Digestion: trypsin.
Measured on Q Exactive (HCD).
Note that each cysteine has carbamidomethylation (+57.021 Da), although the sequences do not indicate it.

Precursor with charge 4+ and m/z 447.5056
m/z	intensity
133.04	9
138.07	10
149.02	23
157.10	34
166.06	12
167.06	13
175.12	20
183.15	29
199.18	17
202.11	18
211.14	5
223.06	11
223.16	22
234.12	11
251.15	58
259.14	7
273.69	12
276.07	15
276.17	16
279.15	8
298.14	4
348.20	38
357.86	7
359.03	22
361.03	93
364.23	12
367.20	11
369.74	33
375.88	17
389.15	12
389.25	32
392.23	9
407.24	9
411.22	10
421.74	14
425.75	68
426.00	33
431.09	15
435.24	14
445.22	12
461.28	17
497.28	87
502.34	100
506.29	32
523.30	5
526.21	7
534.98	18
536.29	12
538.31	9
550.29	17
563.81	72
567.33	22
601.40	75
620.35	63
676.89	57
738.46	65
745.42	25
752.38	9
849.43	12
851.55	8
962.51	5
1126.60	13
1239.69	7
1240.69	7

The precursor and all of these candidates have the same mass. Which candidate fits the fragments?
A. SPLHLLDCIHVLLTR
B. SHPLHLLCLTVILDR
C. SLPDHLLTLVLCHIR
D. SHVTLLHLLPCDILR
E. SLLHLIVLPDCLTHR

(A)
Matched ions (b and y): 20 for A, 7 for B, 6 for C, 3 for D and 3 for E.

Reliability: secure, 99%
Fragment assignments:
Imm-C(cam) 133.04
a2 157.10
y1 175.12
PL-CO internal 183.15
PL internal 211.14
LH-CO internal 223.16
LH internal 251.15
y2-NH3 259.14
DC internal 276.07
y2 276.17
PLH internal 348.20
LHL internal 364.23
y6++ 369.74
LDC internal 389.15
y3 389.25
a4 407.24
y14++++ 425.75
y14++++ iso1 426.00
b4 435.24
PLHL internal 461.28
y12+++ 497.28
y4 502.34
y8++ 506.29
y13+++ 534.98
b14+++ 538.31
y9++ 563.81
y14+++ 567.33
y5 601.40
y10++ 620.35
y11++ 676.89
y6 738.46
y12++ 745.42
y7 851.55
y9 1126.60
y10 1239.69
y10 iso1 1240.69